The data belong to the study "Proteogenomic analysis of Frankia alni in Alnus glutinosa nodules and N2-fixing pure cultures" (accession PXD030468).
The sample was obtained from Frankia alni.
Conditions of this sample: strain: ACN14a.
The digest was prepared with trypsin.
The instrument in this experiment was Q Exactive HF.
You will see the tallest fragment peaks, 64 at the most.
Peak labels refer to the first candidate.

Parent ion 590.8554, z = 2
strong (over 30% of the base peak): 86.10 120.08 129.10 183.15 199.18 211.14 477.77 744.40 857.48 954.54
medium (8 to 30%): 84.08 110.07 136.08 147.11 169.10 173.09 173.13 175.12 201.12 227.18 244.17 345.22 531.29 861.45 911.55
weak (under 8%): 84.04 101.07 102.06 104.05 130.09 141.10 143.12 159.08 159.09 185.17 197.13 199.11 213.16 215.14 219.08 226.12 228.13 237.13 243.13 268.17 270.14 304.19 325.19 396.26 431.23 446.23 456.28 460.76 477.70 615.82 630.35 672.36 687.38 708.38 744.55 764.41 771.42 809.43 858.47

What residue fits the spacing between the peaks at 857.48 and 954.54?
The residue mass of proline (P) is 97.05, which matches the gap of 97.06.

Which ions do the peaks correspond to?
- y1 +R, 175.12
- y3 +IG, 345.22
- y5 +GE, 531.29
- y6 +V, 630.35
- y7 +G, 687.38
- y8 +G, 744.40
- y9 +L, 857.48
- y10 +P, 954.54
- y10²⁺, 477.77
- b2 +II, 227.18
- a2, 199.18
- int IP-CO, 183.15
- int IP, 211.14
- int EI-CO, 215.14
- int LGG, 228.13
- int EI, 243.13
- int PLG, 268.17
- int PLGG, 325.19
- immonium E-H2O, 84.04
- immonium L/I, 86.10
- immonium E, 102.06

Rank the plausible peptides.
IIPLGGVGEIGR, probability 0.99

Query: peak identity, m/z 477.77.
m/z 477.77 is y10²⁺: the last 10 residues (PLGGVGEIGR), charge 2+.

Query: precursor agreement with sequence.
Calc. m/z 590.8561, error -1.1 ppm.